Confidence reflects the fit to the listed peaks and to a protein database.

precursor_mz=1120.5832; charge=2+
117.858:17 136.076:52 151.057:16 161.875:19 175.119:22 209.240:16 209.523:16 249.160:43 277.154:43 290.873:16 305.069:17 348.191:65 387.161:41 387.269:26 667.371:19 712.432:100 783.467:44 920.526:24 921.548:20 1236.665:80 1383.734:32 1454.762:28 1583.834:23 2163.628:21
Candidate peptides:
#1 YIAYFQAFTNTHAPVEVLR (0.99)
Modified residues: none | Formula: C106H154N26O28 | Bonds covered: 10 of 18 | Organism: Bacillus subtilis | Observed mass: 2239.152 Da
Explained peaks: [(712.432, "y6"), (1236.665, "y11"), (348.191, "b3"), (136.076, "imm. Y"), (783.467, "y7"), (277.154, "b2"), (249.160, "a2"), (1383.734, "y12"), (1454.762, "y13"), (387.269, "y3"), (920.526, "y8"), (175.119, "y1")]

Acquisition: The analysed material came from Bacillus subtilis subsp. subtilis str. 168. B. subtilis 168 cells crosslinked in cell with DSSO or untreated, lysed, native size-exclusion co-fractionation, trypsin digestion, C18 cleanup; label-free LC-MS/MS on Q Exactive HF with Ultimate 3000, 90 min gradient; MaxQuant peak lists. Sample conditions: strain: 168. Protein cleavage by trypsin.